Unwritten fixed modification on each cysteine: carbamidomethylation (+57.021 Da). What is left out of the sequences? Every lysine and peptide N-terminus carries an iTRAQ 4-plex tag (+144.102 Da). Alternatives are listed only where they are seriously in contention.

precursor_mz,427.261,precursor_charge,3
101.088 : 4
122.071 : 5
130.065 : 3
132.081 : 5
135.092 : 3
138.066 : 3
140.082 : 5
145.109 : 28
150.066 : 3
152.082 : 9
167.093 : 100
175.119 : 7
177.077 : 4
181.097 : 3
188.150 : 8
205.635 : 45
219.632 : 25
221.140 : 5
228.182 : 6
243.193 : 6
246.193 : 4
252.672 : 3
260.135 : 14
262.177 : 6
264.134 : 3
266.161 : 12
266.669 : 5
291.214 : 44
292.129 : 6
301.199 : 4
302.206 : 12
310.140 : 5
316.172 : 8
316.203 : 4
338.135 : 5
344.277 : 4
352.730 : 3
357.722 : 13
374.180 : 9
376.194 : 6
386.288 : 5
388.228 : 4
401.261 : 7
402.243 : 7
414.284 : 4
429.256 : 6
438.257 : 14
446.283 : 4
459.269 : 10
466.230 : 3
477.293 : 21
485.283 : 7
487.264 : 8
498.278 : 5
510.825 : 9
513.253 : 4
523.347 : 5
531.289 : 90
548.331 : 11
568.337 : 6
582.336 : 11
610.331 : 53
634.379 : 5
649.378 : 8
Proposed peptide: DKVTAWK [confident]
Modifications: only the fixed ones
Formula: C51[13C]9H98N13[15N]3O14
Explained intensity: 22%
Source protein: Inter-alpha-trypsin inhibitor heavy chain H1 (ITIH1, P19827)
Position in protein: 115-121
Precursor neutral mass: 1278.761 Da
Order not shown by the fragments: none
Annotated peaks:
* 145.109 = cleaved tag
* 260.135 = b1
* 266.669 = b2²⁺
* 291.214 = y1
* 316.203 = b3²⁺
* 357.722 = b4-H2O²⁺
* 402.243 = b5²⁺
* 477.293 = y2
* 510.825 = y6²⁺
* 548.331 = y3
* 649.378 = y4

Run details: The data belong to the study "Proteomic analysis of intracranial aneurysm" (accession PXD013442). Organism: Homo sapiens. Sample details: material: brain vessel tissue; groups in itraq mix: control and three intracranial aneurysm subgroups (pooled). enzyme=trypsin. The fragmentation method was HCD, and the measurements were made on LTQ Orbitrap.